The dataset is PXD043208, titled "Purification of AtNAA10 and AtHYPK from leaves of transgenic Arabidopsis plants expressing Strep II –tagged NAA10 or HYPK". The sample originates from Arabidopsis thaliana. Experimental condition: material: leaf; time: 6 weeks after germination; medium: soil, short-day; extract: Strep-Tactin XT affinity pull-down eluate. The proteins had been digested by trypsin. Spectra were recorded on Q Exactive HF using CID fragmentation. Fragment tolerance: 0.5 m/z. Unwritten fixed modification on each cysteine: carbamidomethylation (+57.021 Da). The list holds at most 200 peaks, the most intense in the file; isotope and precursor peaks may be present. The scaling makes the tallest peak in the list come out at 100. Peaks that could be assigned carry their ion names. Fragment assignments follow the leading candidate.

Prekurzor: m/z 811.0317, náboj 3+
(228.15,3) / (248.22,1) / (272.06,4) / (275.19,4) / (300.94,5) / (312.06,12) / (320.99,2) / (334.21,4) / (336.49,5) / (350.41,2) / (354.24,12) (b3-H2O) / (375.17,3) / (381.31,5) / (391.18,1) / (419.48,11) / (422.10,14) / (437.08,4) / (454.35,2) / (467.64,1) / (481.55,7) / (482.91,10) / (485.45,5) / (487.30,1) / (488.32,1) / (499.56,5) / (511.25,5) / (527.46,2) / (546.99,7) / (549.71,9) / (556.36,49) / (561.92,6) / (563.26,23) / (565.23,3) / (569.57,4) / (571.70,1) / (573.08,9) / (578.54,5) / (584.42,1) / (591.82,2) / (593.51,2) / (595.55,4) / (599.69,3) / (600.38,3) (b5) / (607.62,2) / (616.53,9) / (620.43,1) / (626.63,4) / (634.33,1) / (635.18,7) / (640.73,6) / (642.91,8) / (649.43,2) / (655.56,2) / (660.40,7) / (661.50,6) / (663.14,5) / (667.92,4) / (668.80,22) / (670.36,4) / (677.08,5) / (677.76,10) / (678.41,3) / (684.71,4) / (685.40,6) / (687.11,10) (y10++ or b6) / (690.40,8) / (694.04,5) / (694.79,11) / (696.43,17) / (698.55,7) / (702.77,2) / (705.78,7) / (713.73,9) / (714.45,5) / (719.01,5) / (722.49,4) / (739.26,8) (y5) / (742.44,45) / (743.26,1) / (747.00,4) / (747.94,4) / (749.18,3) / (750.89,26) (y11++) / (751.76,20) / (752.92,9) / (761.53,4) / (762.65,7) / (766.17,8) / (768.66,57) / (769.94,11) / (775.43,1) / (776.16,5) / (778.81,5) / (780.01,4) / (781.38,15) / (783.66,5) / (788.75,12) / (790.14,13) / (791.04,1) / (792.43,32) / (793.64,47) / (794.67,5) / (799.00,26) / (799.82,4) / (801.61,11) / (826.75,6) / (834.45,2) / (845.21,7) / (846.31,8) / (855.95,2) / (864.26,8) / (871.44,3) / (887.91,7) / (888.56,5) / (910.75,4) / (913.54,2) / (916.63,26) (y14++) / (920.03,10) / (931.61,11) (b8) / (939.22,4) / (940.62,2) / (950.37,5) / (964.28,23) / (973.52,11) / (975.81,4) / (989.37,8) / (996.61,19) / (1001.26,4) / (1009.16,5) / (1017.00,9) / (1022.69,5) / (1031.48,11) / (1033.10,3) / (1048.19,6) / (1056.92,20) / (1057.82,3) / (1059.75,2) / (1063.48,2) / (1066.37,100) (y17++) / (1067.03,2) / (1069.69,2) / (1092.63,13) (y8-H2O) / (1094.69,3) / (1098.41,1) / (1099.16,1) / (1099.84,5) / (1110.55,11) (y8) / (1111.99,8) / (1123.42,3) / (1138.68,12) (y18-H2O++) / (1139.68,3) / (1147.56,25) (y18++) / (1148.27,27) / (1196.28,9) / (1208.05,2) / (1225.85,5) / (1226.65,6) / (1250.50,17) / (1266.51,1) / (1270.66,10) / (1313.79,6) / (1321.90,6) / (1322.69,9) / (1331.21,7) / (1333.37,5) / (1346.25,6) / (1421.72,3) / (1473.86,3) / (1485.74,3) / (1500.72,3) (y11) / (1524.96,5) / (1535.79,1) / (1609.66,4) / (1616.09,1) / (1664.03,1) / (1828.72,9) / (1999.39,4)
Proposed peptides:
  HYADISEDQFDFHSYCLRK [98%]
Modified residues: only the fixed ones
Share of listed intensity explained: 18%
Precursor neutral mass: 2430.073 Da